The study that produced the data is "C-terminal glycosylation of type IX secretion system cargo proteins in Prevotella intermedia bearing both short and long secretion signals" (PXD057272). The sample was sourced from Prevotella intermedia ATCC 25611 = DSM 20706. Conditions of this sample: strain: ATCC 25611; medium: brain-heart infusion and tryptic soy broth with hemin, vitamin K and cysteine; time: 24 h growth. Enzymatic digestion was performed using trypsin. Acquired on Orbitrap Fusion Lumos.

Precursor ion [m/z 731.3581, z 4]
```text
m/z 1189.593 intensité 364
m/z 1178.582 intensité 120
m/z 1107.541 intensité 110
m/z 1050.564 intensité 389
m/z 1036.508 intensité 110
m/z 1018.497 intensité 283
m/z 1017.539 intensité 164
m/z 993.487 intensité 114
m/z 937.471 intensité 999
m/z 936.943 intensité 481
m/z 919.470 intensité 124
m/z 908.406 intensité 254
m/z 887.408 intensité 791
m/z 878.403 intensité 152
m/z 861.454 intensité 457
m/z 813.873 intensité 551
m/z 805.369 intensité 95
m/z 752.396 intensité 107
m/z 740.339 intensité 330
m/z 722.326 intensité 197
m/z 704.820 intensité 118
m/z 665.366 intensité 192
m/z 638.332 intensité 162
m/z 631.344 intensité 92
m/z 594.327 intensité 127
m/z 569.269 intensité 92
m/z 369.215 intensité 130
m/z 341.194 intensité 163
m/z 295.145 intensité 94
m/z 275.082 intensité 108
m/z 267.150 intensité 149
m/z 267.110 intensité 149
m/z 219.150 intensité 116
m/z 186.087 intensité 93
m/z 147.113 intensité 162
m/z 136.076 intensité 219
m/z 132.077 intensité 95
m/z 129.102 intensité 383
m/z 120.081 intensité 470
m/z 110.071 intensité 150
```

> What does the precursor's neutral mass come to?
The value is 2921.403 Da, the product of (m/z − 1.00728) and 4.

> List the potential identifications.
LPASPGAASGQIVFFADDAAKWHEDGHK (confidence 98%)

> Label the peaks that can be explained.
y1: 147.113
y3: 341.194
y6: 722.326
y7: 908.406
y8: 1036.508
y9: 1107.541
y10: 1178.582
y12^2: 704.820
y13^2: 740.339
y14^2: 813.873
y15^2: 887.408
y16^2: 936.943
y17^2: 993.487
b4: 369.215
b7: 594.327
b8: 665.366
b9: 752.396
b11: 937.471
b12: 1050.564
y1-H2O: 129.102
y2-NH3: 267.150
y8-H2O: 1018.497
y15-H2O^2: 878.403
b11-H2O: 919.470
internal GQ: 186.087
internal HE: 267.110
internal FF: 295.145
imm. H: 110.071
imm. F: 120.081

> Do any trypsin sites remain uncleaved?
n = 1; after K21.

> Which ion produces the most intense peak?
Identity of m/z 937.471: b11 - the first 11 residues (LPASPGAASGQ), charge 1+.

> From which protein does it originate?
Pyruvate, phosphate dikinase (CLI71_02495, A0A2A6EHQ0), residues 430 to 457 (other genes whose proteins hold it: 10).

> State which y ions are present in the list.
y1, y3, y6, y7, y8, y9, y10, y12, y13, y14, y15, y16 and y17.